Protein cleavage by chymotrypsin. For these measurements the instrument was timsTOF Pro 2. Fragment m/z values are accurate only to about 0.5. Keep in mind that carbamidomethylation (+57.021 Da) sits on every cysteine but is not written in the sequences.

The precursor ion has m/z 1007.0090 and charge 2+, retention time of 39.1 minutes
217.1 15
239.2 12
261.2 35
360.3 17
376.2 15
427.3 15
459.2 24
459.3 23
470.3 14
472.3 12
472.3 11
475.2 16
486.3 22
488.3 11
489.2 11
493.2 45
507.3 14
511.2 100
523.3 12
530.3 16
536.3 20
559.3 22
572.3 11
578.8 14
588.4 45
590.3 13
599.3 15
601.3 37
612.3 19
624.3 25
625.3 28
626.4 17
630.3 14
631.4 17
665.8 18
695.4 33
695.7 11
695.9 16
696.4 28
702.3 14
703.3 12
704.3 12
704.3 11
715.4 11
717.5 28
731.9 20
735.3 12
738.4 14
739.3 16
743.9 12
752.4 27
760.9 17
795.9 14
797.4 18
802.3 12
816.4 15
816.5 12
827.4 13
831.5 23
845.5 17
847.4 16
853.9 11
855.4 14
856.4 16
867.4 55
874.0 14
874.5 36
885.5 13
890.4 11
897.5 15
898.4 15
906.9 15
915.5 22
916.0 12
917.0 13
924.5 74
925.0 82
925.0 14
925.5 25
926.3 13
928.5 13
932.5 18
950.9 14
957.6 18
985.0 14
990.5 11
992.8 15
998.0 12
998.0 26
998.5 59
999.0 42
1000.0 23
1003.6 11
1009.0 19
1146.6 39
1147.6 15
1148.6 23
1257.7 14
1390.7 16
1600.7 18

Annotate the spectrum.
y4 = 511.2, b16 2+ or y16-H2O 2+ = 924.5, y7 = 867.4, y4-H2O = 493.2, b5 = 588.4, b10 = 1146.6, b2 = 261.2, b12 2+ = 695.4, p-H2O 2+ = 998.0, y5 = 624.3, b4 = 459.2, b7 = 831.5, b8-NH3 = 915.5, b8 = 932.5, b3 = 360.3, b10 isotope = 1147.6, y14 2+ = 827.4, y6-H2O = 735.3

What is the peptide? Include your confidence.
{"FLVVEKDTTINEIEDTF": 0.99}

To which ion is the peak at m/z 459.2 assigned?
At m/z 459.2: b4, corresponding to the first 4 residues (FLVV), charge 1+.

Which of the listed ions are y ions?
y4, y5, y7 and y14.

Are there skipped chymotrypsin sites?
2, C-terminal to F1 and L2.